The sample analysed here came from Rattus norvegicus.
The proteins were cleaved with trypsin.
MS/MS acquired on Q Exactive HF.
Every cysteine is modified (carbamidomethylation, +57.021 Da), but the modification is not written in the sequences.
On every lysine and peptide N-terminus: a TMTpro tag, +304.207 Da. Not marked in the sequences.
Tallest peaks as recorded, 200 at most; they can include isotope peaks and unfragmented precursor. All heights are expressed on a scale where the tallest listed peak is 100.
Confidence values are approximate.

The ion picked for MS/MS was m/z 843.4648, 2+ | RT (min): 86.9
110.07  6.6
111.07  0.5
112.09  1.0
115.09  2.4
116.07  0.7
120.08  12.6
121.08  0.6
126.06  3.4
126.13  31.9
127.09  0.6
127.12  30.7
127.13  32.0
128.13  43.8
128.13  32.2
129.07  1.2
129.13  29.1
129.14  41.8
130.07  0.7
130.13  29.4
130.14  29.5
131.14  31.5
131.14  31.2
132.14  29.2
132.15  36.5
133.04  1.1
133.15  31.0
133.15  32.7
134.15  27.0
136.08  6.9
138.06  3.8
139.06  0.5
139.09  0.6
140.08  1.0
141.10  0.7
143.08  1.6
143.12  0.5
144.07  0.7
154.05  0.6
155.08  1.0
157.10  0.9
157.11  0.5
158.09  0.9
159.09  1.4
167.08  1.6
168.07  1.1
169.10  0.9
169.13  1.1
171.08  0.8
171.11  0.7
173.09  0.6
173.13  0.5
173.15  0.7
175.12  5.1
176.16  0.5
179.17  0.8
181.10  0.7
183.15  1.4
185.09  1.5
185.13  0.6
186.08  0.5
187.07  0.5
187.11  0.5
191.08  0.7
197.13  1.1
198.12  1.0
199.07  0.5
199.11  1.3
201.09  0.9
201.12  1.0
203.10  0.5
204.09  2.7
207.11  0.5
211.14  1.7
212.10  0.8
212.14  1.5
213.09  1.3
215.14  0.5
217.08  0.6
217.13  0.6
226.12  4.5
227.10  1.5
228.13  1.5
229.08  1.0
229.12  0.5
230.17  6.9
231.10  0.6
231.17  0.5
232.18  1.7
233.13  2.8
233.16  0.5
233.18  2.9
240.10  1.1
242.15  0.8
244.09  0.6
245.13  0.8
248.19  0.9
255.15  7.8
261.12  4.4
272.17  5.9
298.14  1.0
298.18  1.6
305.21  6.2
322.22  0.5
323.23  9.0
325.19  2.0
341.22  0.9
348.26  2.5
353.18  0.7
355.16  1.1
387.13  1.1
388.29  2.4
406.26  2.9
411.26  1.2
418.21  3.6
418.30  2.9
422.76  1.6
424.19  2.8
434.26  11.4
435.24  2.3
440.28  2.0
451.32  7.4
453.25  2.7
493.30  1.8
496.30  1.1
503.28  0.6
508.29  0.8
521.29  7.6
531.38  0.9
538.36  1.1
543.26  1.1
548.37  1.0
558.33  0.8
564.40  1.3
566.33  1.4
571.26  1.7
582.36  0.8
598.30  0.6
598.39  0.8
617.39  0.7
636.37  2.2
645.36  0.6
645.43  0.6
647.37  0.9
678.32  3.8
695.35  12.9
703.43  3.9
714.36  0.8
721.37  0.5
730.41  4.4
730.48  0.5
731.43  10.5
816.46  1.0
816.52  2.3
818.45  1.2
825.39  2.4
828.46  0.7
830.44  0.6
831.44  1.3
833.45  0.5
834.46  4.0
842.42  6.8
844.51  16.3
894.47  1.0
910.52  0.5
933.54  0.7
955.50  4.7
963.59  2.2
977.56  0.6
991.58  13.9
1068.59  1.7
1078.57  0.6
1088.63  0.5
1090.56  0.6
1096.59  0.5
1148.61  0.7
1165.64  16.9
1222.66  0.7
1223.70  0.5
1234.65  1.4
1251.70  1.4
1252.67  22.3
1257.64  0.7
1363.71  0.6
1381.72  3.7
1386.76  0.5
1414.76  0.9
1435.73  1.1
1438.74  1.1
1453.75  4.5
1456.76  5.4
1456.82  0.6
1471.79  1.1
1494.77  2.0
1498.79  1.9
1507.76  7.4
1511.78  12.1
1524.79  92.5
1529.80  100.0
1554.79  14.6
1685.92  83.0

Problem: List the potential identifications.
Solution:
#1 ESPLLFPYYPR [near certain]

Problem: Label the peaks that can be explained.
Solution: 175.12 [y1]; 272.17 [y2]; 435.24 [y3]; 598.30 [y4]; 695.35 [y5]; 955.50 [y7]; 1068.59 [y8]; 1165.64 [y9]; 1252.67 [y10]; 434.26 [b1]; 521.29 [b2]; 731.43 [b4]; 991.58 [b6]; 1088.63 [b7]; 1251.70 [b8]; 1414.76 [b9]; 157.11 [y1-H2O]; 158.09 [y1-NH3]; 255.15 [y2-NH3]; 418.21 [y3-NH3]; 678.32 [y5-NH3]; 825.39 [y6-NH3]; 1148.61 [y9-NH3]; 1234.65 [y10-H2O]; 503.28 [b2-H2O]; 406.26 [a1]; 493.30 [a2]; 703.43 [a4]; 963.59 [a6]; 1223.70 [a8]; 1386.76 [a9]; 834.46 [parent-H2O²⁺]; 1685.92 [parent]; 298.18 [int(SPL)]; 411.26 [int(SPLL)]; 424.19 [int(PYY)]; 571.26 [int(FPYY)]; 112.09 [immonium R-NH3]; 120.08 [immonium F]; 136.08 [immonium Y]; 305.21 [tag ion]; 126.13 [reporter]; 127.12 [reporter]; 127.13 [reporter]; 128.13 [reporter]; 128.13 [reporter]; 129.13 [reporter]; 129.14 [reporter]; 130.13 [reporter]; 130.14 [reporter]; 131.14 [reporter]; 131.14 [reporter]; 132.14 [reporter]; 132.15 [reporter]; 133.15 [reporter]; 133.15 [reporter]; 134.15 [reporter]; 121.08 [immonium F M+1]

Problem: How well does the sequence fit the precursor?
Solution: Referenced to the computed m/z of 843.4647, the error is +0.1 ppm.

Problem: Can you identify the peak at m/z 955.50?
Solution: The identity of the m/z 955.50 peak is y7: the last 7 residues (LFPYYPR), charge 1+.